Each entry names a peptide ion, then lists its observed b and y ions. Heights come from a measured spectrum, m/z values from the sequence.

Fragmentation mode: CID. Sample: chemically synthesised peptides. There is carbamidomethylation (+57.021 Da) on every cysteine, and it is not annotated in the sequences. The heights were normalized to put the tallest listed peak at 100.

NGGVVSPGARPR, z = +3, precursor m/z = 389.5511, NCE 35
mz 172.072 intens 4 b2
mz 175.119 intens 2 y1
mz 214.640 intens 1 y3^2
mz 229.093 intens 9 b3
mz 250.159 intens 1 y4^2
mz 272.172 intens 1 y2
mz 278.669 intens 1 y5^2
mz 327.196 intens 3 y6^2
mz 328.162 intens 43 b4
mz 370.712 intens 29 y7^2
mz 420.246 intens 100 y8^2
mz 427.230 intens 4 b5
mz 428.273 intens 4 y3
mz 469.780 intens 16 y9^2
mz 498.291 intens 28 y10^2
mz 499.310 intens 9 y4
mz 514.262 intens 1 b6
mz 526.802 intens 5 y11^2
mz 556.331 intens 1 y5
mz 611.315 intens 1 b7
mz 653.384 intens 1 y6
mz 740.416 intens 1 y7

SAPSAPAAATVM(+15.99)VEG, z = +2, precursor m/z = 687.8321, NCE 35
mz 205.082 intens 1 y2
mz 256.129 intens 2 b3
mz 304.150 intens 4 y3
mz 343.161 intens 8 b4
mz 414.198 intens 30 b5
mz 451.186 intens 29 y4
mz 511.251 intens 6 b6
mz 550.254 intens 18 y5
mz 582.288 intens 13 b7
mz 651.302 intens 100 y6
mz 653.325 intens 45 b8
mz 722.339 intens 41 y7
mz 724.362 intens 64 b9
mz 793.376 intens 10 y8
mz 825.410 intens 16 b10
mz 864.413 intens 2 y9
mz 924.479 intens 32 b11
mz 961.466 intens 80 y10
mz 1032.503 intens 10 y11
mz 1071.514 intens 12 b12
mz 1119.535 intens 1 y12
mz 1170.582 intens 18 b13
mz 1216.588 intens 1 y13

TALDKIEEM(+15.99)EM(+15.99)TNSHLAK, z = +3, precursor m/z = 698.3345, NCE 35
mz 218.150 intens 7 y2
mz 265.153 intens 1 b5^2
mz 278.166 intens 2 y5^2
mz 286.176 intens 6 b3
mz 331.234 intens 6 y3
mz 386.216 intens 5 b7^2
mz 401.203 intens 11 b4
mz 459.229 intens 17 y8^2
mz 468.293 intens 12 y4
mz 524.255 intens 10 b9^2
mz 529.298 intens 13 b5
mz 555.325 intens 17 y5
mz 588.776 intens 11 b10^2
mz 597.268 intens 18 y10^2
mz 642.382 intens 51 b6
mz 661.789 intens 19 y11^2
mz 662.294 intens 70 b11^2
mz 669.368 intens 55 y6
mz 712.818 intens 6 b12^2
mz 726.311 intens 15 y12^2
mz 769.839 intens 2 b13^2
mz 770.416 intens 32 y7
mz 771.425 intens 30 b7
mz 782.853 intens 31 y13^2
mz 813.355 intens 4 b14^2
mz 846.900 intens 12 y14^2
mz 881.885 intens 13 b15^2
mz 900.467 intens 14 b8
mz 904.414 intens 51 y15^2
mz 917.451 intens 17 y8
mz 938.427 intens 28 b16^2
mz 960.956 intens 100 y16^2
mz 973.945 intens 25 b17^2
mz 996.474 intens 5 y17^2
mz 1046.494 intens 11 y9
mz 1047.503 intens 9 b9
mz 1176.545 intens 6 b10
mz 1193.529 intens 2 y10
mz 1322.572 intens 1 y11
mz 1424.628 intens 1 b12
mz 1451.614 intens 1 y12

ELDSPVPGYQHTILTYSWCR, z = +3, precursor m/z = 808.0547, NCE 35
mz 243.134 intens 1 b2
mz 335.150 intens 1 y2
mz 358.161 intens 1 b3
mz 386.166 intens 1 y5^2
mz 436.690 intens 1 y6^2
mz 445.193 intens 1 b4
mz 493.232 intens 1 y7^2
mz 521.229 intens 2 y3
mz 542.246 intens 1 b5
mz 608.261 intens 5 y4
mz 612.288 intens 1 b11^2
mz 641.314 intens 5 b6
mz 662.812 intens 1 b12^2
mz 668.827 intens 1 y10^2
mz 719.354 intens 4 b13^2
mz 732.856 intens 1 y11^2
mz 738.367 intens 1 b7
mz 771.324 intens 4 y5
mz 775.896 intens 2 b14^2
mz 795.388 intens 1 b8
mz 826.420 intens 1 b15^2
mz 842.899 intens 2 y13^2
mz 872.372 intens 5 y6
mz 891.425 intens 100 y14^2
mz 940.959 intens 2 y15^2
mz 958.452 intens 1 b9
mz 985.456 intens 8 y7
mz 989.486 intens 35 y16^2
mz 1033.002 intens 10 y17^2
mz 1044.507 intens 1 b18^2
mz 1086.510 intens 1 b10
mz 1098.540 intens 1 y8
mz 1147.057 intens 1 y19^2
mz 1199.588 intens 1 y9
mz 1324.617 intens 1 b12
mz 1336.647 intens 1 y10
mz 1437.701 intens 1 b13
mz 1550.785 intens 1 b14

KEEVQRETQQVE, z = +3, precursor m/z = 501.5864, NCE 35
mz 148.060 intens 7 y1
mz 194.097 intens 1 b3^2
mz 247.129 intens 7 y2
mz 258.145 intens 1 b2
mz 307.661 intens 1 b5^2
mz 375.187 intens 2 y3
mz 385.711 intens 1 b6^2
mz 387.187 intens 1 b3
mz 445.222 intens 1 y7^2
mz 450.233 intens 1 b7^2
mz 486.256 intens 3 b4
mz 509.252 intens 1 y8^2
mz 564.786 intens 6 b9^2
mz 604.294 intens 1 y5
mz 614.314 intens 3 b5
mz 623.307 intens 1 y10^2
mz 628.815 intens 72 b10^2
mz 678.349 intens 100 b11^2
mz 687.828 intens 1 y11^2
mz 733.336 intens 1 y6
mz 770.416 intens 1 b6
mz 889.437 intens 1 y7
mz 899.458 intens 1 b7
mz 1000.506 intens 1 b8
mz 1017.496 intens 1 y8
mz 1128.564 intens 1 b9

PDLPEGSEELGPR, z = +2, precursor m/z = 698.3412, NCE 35
mz 213.087 intens 12 b2
mz 272.172 intens 2 y2
mz 326.171 intens 20 b3
mz 329.193 intens 7 y3
mz 350.685 intens 1 y6^2
mz 394.201 intens 1 y7^2
mz 423.224 intens 1 b4
mz 442.277 intens 7 y4
mz 487.233 intens 1 y9^2
mz 535.759 intens 23 y10^2
mz 552.266 intens 5 b5
mz 571.320 intens 5 y5
mz 592.301 intens 35 y11^2
mz 609.288 intens 2 b6
mz 700.362 intens 1 y6
mz 787.394 intens 4 y7
mz 825.362 intens 2 b8
mz 844.416 intens 16 y8
mz 954.405 intens 3 b9
mz 973.458 intens 8 y9
mz 1067.489 intens 7 b10
mz 1070.511 intens 100 y10
mz 1124.511 intens 2 b11
mz 1183.595 intens 6 y11
mz 1221.563 intens 1 b12
mz 1298.622 intens 2 y12

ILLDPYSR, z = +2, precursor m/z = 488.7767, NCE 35
mz 175.119 intens 2 y1
mz 227.175 intens 46 b2
mz 261.637 intens 3 y4^2
mz 262.151 intens 3 y2
mz 340.259 intens 10 b3
mz 375.693 intens 3 y6^2
mz 425.214 intens 1 y3
mz 432.235 intens 4 y7^2
mz 455.286 intens 21 b4
mz 522.267 intens 36 y4
mz 552.339 intens 1 b5
mz 637.294 intens 37 y5
mz 715.403 intens 1 b6
mz 750.378 intens 100 y6
mz 802.435 intens 1 b7
mz 863.462 intens 6 y7

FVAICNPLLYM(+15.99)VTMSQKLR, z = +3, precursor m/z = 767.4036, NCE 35
mz 247.144 intens 3 b2
mz 288.203 intens 1 y2
mz 316.198 intens 1 y5^2
mz 318.181 intens 4 b3
mz 416.298 intens 1 y3
mz 431.265 intens 2 b4
mz 432.242 intens 1 y7^2
mz 544.357 intens 1 y4
mz 555.294 intens 1 y9^2
mz 591.296 intens 1 b5
mz 631.389 intens 1 y5
mz 636.826 intens 1 y10^2
mz 693.368 intens 2 y11^2
mz 705.339 intens 1 b6
mz 798.436 intens 5 y13^2
mz 802.392 intens 1 b7
mz 855.458 intens 8 y14^2
mz 863.477 intens 1 y7
mz 915.476 intens 1 b8
mz 935.473 intens 49 y15^2
mz 962.545 intens 1 y8
mz 992.015 intens 22 y16^2
mz 1007.004 intens 1 b17^2
mz 1027.533 intens 100 y17^2
mz 1063.546 intens 1 b18^2
mz 1077.068 intens 1 y18^2
mz 1109.581 intens 1 y9
mz 1191.623 intens 1 b10
mz 1272.644 intens 1 y10
mz 1338.658 intens 1 b11
mz 1385.728 intens 1 y11
mz 1595.865 intens 1 y13

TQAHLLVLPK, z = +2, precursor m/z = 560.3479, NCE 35
mz 230.114 intens 11 b2
mz 244.166 intens 41 y2
mz 276.150 intens 5 b5^2
mz 285.205 intens 2 y5^2
mz 301.151 intens 7 b3
mz 357.250 intens 22 y3
mz 382.227 intens 1 b7^2
mz 410.276 intens 6 y7^2
mz 438.210 intens 8 b4
mz 445.795 intens 13 y8^2
mz 456.318 intens 8 y4
mz 487.295 intens 4 b9^2
mz 509.824 intens 5 y9^2
mz 551.294 intens 100 b5
mz 569.402 intens 6 y5
mz 664.378 intens 11 b6
mz 682.486 intens 10 y6
mz 763.446 intens 39 b7
mz 819.545 intens 16 y7
mz 876.530 intens 84 b8
mz 890.582 intens 33 y8
mz 973.583 intens 5 b9
mz 1018.641 intens 1 y9

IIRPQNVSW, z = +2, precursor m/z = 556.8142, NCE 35
mz 205.097 intens 34 y1
mz 227.175 intens 4 b2
mz 292.129 intens 72 y2
mz 361.719 intens 1 b6^2
mz 383.277 intens 44 b3
mz 391.198 intens 4 y3
mz 411.253 intens 13 b7^2
mz 443.730 intens 1 y7^2
mz 454.769 intens 41 b8^2
mz 480.329 intens 1 b4
mz 500.272 intens 1 y8^2
mz 505.241 intens 3 y4
mz 608.388 intens 7 b5
mz 633.299 intens 1 y5
mz 722.431 intens 9 b6
mz 730.352 intens 38 y6
mz 821.499 intens 100 b7
mz 886.453 intens 14 y7
mz 908.531 intens 79 b8
mz 999.537 intens 1 y8

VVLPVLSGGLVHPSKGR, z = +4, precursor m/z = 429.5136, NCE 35
mz 149.761 intens 1 y4^3
mz 175.119 intens 2 y1
mz 180.621 intens 1 y3^2
mz 182.112 intens 1 y5^3
mz 199.144 intens 24 b2
mz 224.137 intens 1 y4^2
mz 232.140 intens 1 y2
mz 272.664 intens 2 y5^2
mz 298.515 intens 9 y8^3
mz 312.228 intens 5 b3
mz 317.523 intens 3 y9^3
mz 336.530 intens 8 y10^3
mz 341.193 intens 6 y6^2
mz 360.235 intens 2 y3
mz 365.540 intens 100 y11^3
mz 390.727 intens 13 y7^2
mz 403.235 intens 29 y12^3
mz 409.281 intens 7 b4
mz 447.267 intens 5 y4
mz 447.269 intens 5 y8^2
mz 468.609 intens 9 y14^3
mz 475.780 intens 33 y9^2
mz 495.305 intens 2 b15^3
mz 504.291 intens 67 y10^2
mz 508.349 intens 40 b5
mz 514.312 intens 1 b16^3
mz 539.326 intens 5 y16^3
mz 544.320 intens 3 y5
mz 547.807 intens 68 y11^2
mz 586.364 intens 3 b12^2
mz 604.349 intens 8 y12^2
mz 621.433 intens 28 b6
mz 634.890 intens 8 b13^2
mz 678.406 intens 1 b14^2
mz 681.379 intens 1 y6
mz 702.410 intens 2 y14^2
mz 708.465 intens 1 b7
mz 742.453 intens 1 b15^2
mz 765.487 intens 1 b8
mz 770.964 intens 1 b16^2
mz 822.508 intens 1 b9
mz 935.592 intens 1 b10
mz 1007.574 intens 1 y10
mz 1171.720 intens 1 b12

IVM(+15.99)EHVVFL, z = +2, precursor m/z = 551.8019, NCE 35
mz 213.160 intens 2 b2
mz 279.170 intens 59 y2
mz 313.652 intens 1 b5^2
mz 360.195 intens 2 b3
mz 363.186 intens 1 b6^2
mz 372.208 intens 1 y6^2
mz 378.239 intens 2 y3
mz 412.720 intens 5 b7^2
mz 445.726 intens 1 y7^2
mz 477.307 intens 4 y4
mz 486.255 intens 48 b8^2
mz 489.238 intens 1 b4
mz 495.260 intens 2 y8^2
mz 614.366 intens 1 y5
mz 626.297 intens 2 b5
mz 725.365 intens 9 b6
mz 743.409 intens 2 y6
mz 824.433 intens 100 b7
mz 890.444 intens 12 y7
mz 971.502 intens 24 b8
mz 989.512 intens 1 y8

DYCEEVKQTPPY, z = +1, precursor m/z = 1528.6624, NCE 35
mz 439.128 intens 1 b3
mz 477.234 intens 1 y4
mz 568.171 intens 3 b4
mz 605.293 intens 1 y5
mz 697.213 intens 17 b5
mz 733.388 intens 8 y6
mz 796.282 intens 29 b6
mz 832.456 intens 3 y7
mz 924.377 intens 4 b7
mz 961.499 intens 2 y8
mz 1052.435 intens 33 b8
mz 1090.542 intens 1 y9
mz 1153.483 intens 100 b9
mz 1250.536 intens 6 b10
mz 1250.572 intens 6 y10
mz 1347.589 intens 1 b11
mz 1413.635 intens 16 y11